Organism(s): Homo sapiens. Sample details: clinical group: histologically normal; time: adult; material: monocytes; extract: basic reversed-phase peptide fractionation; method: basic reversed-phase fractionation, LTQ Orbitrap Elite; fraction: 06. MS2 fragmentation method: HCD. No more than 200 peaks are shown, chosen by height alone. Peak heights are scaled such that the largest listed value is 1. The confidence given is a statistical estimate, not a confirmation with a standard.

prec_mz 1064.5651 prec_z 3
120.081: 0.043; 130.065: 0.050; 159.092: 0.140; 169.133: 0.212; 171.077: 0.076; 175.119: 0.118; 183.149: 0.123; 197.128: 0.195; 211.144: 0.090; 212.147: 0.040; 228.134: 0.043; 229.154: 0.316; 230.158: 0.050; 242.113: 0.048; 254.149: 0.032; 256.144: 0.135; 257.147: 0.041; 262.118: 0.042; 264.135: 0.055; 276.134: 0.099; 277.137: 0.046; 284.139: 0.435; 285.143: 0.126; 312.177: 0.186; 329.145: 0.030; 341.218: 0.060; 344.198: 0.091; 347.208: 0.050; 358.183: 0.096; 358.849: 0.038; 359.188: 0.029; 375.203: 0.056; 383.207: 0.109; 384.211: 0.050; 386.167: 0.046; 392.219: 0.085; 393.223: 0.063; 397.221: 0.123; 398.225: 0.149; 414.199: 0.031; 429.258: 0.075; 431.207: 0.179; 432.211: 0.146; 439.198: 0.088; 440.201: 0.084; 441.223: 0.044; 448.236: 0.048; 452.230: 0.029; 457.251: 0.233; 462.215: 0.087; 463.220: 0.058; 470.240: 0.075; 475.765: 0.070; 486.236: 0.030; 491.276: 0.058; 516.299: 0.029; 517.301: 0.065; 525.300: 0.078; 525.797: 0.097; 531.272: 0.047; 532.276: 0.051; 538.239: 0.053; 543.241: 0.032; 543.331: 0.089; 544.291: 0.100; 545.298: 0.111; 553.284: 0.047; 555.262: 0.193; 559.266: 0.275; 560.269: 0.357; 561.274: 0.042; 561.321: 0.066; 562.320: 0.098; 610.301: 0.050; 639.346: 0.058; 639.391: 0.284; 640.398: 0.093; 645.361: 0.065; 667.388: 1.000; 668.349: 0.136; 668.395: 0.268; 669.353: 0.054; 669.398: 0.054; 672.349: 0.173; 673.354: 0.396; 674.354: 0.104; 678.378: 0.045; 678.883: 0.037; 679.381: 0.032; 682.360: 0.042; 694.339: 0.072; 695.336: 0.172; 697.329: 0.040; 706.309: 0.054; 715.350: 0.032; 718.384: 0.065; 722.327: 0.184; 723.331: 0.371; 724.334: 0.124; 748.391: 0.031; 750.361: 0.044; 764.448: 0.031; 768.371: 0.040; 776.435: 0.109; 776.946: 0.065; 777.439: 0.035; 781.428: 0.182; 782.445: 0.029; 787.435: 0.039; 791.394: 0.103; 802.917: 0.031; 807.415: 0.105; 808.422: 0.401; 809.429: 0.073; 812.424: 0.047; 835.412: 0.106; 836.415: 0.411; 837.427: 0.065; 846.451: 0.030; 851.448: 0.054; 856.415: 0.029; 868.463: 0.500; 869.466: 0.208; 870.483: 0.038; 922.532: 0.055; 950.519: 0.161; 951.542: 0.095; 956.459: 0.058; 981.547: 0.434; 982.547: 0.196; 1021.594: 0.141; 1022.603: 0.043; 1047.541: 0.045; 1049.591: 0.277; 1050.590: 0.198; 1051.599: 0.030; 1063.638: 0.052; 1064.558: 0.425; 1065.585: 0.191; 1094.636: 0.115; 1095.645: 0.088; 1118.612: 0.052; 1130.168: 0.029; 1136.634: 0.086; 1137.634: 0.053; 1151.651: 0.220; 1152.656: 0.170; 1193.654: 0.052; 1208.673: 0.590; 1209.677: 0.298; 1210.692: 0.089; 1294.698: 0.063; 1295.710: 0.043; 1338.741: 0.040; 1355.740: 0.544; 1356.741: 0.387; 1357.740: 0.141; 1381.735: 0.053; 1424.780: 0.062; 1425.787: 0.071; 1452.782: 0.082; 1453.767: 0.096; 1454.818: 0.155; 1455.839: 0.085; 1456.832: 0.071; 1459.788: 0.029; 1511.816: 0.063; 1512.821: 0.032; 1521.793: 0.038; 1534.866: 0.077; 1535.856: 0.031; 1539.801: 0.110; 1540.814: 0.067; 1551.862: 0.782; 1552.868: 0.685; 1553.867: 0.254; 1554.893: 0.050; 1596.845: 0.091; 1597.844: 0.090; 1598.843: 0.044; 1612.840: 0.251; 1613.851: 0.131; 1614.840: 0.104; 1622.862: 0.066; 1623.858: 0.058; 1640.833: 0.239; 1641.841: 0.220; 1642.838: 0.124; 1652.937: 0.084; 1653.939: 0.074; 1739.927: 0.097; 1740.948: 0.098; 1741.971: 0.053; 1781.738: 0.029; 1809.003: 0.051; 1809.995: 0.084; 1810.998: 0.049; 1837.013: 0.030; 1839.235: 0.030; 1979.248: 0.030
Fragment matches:
- 120.081: imm(F)
- 159.092: imm(W)
- 169.133: int(VP-CO)
- 175.119: y1
- 183.149: int(PI-CO)
- 197.128: int(VP)
- 211.144: int(PI)
- 228.134: int(IN)
- 256.144: int(PW-CO)
- 257.147: int(PW-CO)+i
- 262.118: int(FGG)
- 284.139: int(PW)
- 285.143: int(PW)+i
- 312.177: y2
- 341.218: int(LIN)
- 344.198: int(PVF)
- 358.183: b3
- 359.188: b3+i
- 375.203: int(FGGI)
- 383.207: int(PWV)
- 384.211: int(PWV)+i
- 397.221: int(IPW)
- 429.258: a4
- 441.223: y3
- 457.251: b4
- 470.240: int(PWVS)
- 475.765: b8²⁺
- 491.276: y8²⁺
- 516.299: b9-H2O²⁺
- 525.300: b9²⁺
- 525.797: b9²⁺+i
- 538.239: y4-NH3
- 555.262: y4
- 639.391: a6
- 640.398: a6+i
- 667.388: b6
- 668.349: y5
- 668.395: b6+i
- 669.353: y5+i
- 669.398: b6+2i
- 678.378: y12²⁺
- 678.883: y12²⁺+i
- 679.381: y12²⁺+2i
- 682.360: b13-H2O²⁺
- 764.448: b7
- 776.435: y14²⁺
- 781.428: y6
- 851.448: y7-NH3
- 868.463: y7
- 869.466: y7+i
- 870.483: y16²⁺
- 950.519: b8
- 981.547: y8
- 982.547: y8+i
- 1021.594: a9
- 1022.603: a9+i
- 1049.591: b9
- 1050.590: b9+i
- 1051.599: b9+2i
- 1094.636: y9
- 1095.645: y9+i
- 1118.612: b10-H2O
- 1136.634: b10
- 1137.634: b10+i
- 1151.651: y10
- 1152.656: y10+i
- 1193.654: b11
- 1208.673: y11
- 1209.677: y11+i
- 1294.698: b12
- 1295.710: b12+i
- 1355.740: y12
- 1356.741: y12+i
- 1357.740: y12+2i
- 1381.735: b13
- 1454.818: y13
- 1521.793: b15-H2O
- 1539.801: b15
- 1540.814: b15+i
- 1551.862: y14
- 1552.868: y14+i
- 1553.867: y14+2i
- 1612.840: a16
- 1613.851: a16+i
- 1640.833: b16
- 1641.841: b16+i
- 1642.838: b16+2i
- 1739.927: y16
Likeliest peptide: SNRVPIPWVSGTSASTPVFGGILSLINEHR, high, 90%
Modified residues: none
Bonds covered: 26 of 29
Protein match: Tripeptidyl-peptidase 1 (TPP1, O14773)
Protein positions: 463-492
Order not fixed by the main ion series: S1-R3, P5-I6